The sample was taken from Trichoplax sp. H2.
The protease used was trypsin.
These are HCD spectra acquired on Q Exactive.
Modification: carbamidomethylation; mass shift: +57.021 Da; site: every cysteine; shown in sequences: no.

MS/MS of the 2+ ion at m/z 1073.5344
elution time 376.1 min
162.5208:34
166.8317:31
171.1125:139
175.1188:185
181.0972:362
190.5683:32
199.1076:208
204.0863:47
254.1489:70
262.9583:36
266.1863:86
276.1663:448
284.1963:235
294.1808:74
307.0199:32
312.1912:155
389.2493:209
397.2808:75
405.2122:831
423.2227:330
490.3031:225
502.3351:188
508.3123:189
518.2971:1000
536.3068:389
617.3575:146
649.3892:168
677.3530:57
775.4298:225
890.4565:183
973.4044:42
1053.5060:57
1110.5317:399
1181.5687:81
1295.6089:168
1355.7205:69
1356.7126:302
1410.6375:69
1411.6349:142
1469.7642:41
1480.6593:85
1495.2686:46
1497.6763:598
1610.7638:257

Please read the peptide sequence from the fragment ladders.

Precursor at m/z 1073.5344 and 2+, hence neutral mass 2145.054 Da.

Take water plus a proton (19.018) as the start and read the y series from the C-terminus:
y1 175.1188: +156.1010 = R
y2 276.1663: +101.0475 = T
y3 389.2493: +113.0830 = L/I
y4 502.3351: +113.0858 = L/I
y5 617.3575: +115.0224 = D
y7 775.4298: +158.0723 = a gap (could be A + S, or G + T, in either order)
y8 890.4565: +115.0267 = D
y9 1053.5060: +163.0495 = Y
y10 1110.5317: +57.0257 = G
y11 1181.5687: +71.0370 = A
y12 1295.6089: +114.0402 = N
y13 1410.6375: +115.0286 = D
y14 1497.6763: +87.0388 = S
y15 1610.7638: +113.0875 = L/I
Whole peptide (MH+) minus the last y ion: 535.30 = a gap of unknown composition

b ladder from the N-terminus, baseline proton = 1.007:
b(n) 423.2227: +422.2154 = a gap of unknown composition
b(n) 536.3068: +113.0841 = L/I
b(n) 649.3892: +113.0824 = L/I

Putting the steps together: <422.2154>LLSDNAGYD<158.0723>DLLTR. This is not a full sequence. Any L could be I.

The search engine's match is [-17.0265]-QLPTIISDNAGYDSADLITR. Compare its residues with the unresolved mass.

[-17.0265]-QLPT weighs 422.217, for the gap of 422.2154.
SA weighs 158.069, for the gap of 158.0723.
Calculated mass 2145.059 Da; observed 2145.054 Da.

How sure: confident
Identified fragments:
171.1125	PT-CO internal
175.1188	y1
181.0972	PT-H2O internal
199.1076	PT internal
276.1663	y2
294.1808	a3
312.1912	LPT internal
389.2493	y3
405.2122	b4-H2O
423.2227	b4
502.3351	y4
508.3123	a5
518.2971	b5-H2O
536.3068	b5
617.3575	y5
649.3892	b6
775.4298	y7
890.4565	y8
1053.5060	y9
1110.5317	y10
1181.5687	y11
1295.6089	y12
1410.6375	y13
1480.6593	y14-NH3
1497.6763	y14
1610.7638	y15